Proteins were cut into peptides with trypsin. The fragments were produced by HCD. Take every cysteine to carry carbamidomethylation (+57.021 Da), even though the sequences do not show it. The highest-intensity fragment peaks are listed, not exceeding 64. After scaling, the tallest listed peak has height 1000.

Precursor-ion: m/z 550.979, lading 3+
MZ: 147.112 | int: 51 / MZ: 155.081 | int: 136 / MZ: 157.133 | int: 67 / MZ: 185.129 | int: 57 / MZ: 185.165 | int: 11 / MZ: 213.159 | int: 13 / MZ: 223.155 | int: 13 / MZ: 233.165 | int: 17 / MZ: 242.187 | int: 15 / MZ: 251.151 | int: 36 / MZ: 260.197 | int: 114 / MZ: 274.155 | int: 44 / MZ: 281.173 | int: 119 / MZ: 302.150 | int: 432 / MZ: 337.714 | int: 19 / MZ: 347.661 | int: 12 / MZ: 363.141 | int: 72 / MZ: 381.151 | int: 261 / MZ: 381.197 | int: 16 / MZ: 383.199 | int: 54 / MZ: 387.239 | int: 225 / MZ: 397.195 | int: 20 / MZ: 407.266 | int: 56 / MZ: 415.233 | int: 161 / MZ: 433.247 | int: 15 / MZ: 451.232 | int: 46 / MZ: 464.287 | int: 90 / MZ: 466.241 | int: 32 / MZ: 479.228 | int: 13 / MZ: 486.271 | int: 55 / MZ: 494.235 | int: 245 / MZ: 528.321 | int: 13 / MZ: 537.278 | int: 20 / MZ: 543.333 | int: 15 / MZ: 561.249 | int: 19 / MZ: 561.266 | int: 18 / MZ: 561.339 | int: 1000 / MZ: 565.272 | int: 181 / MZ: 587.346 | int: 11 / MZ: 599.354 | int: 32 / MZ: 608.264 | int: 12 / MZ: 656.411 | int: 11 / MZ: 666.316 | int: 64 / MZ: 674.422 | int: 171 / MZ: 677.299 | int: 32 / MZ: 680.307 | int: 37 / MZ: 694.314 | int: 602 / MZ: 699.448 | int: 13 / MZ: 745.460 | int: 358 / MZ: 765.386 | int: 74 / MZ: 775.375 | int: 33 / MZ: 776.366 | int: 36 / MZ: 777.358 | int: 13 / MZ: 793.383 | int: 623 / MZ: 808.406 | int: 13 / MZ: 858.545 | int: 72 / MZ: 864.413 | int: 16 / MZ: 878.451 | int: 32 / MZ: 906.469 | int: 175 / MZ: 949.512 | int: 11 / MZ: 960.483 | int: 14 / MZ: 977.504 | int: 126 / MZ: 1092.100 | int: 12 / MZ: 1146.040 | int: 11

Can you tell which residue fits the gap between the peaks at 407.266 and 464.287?
A gap of 57.021 fits glycine (G), residue mass 57.021.

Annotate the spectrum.
147.112 [y1]; 155.081 [internal PG]; 157.133 [internal IA-CO]; 185.129 [internal IA]; 185.165 [internal VL-CO]; 213.159 [internal VL]; 223.155 [internal HI-CO]; 242.187 [y2-H2O]; 251.151 [internal HI]; 260.197 [y2]; 281.173 [y5^2]; 302.150 [internal PGF]; 337.714 [y6^2]; 347.661 [b6^2]; 363.141 [b3-H2O]; 381.151 [b3]; 397.195 [b7^2]; 407.266 [y3]; 415.233 [internal LPGF]; 451.232 [internal EHIA]; 464.287 [y4]; 466.241 [a4]; 494.235 [b4]; 537.278 [a5]; 561.339 [y5]; 565.272 [b5]; 666.316 [a6]; 674.422 [y6]; 694.314 [b6]; 745.460 [y7]; 765.386 [a7]; 775.375 [b7-H2O]; 793.383 [b7]; 858.545 [y8]; 906.469 [b8]; 949.512 [a9]; 960.483 [b9-NH3]; 977.504 [b9]

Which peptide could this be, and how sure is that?
NEHIAEVLALPGFIK [99%]

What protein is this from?
DUF4286 domain-containing protein (B9G79_14960, A0A1Z3NBB7, Bdellovibrio bacteriovorus), residues 24 to 38.

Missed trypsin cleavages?
Count: 0.